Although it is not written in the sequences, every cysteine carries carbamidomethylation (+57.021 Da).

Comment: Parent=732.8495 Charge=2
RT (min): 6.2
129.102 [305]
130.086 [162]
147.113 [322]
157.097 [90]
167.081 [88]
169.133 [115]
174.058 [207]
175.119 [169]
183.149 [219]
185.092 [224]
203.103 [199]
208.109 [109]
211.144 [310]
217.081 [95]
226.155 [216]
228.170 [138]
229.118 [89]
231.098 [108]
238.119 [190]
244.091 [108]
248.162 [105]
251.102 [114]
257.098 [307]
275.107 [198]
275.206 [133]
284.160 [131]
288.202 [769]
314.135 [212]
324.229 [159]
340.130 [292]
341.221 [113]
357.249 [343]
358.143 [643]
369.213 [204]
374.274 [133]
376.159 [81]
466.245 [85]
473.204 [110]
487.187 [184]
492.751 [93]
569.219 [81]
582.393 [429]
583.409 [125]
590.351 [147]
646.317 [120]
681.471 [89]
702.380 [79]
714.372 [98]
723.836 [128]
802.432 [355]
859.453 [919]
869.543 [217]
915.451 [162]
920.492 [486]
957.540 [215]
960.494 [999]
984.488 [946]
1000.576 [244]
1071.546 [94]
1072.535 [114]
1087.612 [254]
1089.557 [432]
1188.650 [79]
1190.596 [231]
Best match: (ac)-MTTETGPDSEVKK
Estimated probability: 99%
PTMs: acetylation on the N-terminus
Precursor mass error: +2.1 ppm
Matched intensity: 50%
Bonds covered: 10 of 12
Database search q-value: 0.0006
Observed mass: 1463.684 Da
Fragment assignments:
y1-18 129.102
y1-17 130.086
y1 147.113
b1 174.058
TT-18 internal 185.092
TT internal 203.103
SE internal 217.081
VK internal 228.170
EV internal 229.118
TE internal 231.098
b2-18 257.098
b2 275.107
y2 275.206
y3-17 357.249
b3-18 358.143
y3 374.274
b3 376.159
b4-18 487.187
y5 590.351
y12^2 646.317
parent-18^2 723.836
y7 802.432
y8 859.453
y9 960.494
y10-18 1071.546
y10-17 1072.535
y10 1089.557
y11 1190.596

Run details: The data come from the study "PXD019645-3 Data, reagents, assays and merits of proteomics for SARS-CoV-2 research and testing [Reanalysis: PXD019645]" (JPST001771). Experimental condition: material: cells. The digesting enzyme was trypsin. Spectra were acquired on Orbitrap Fusion Lumos.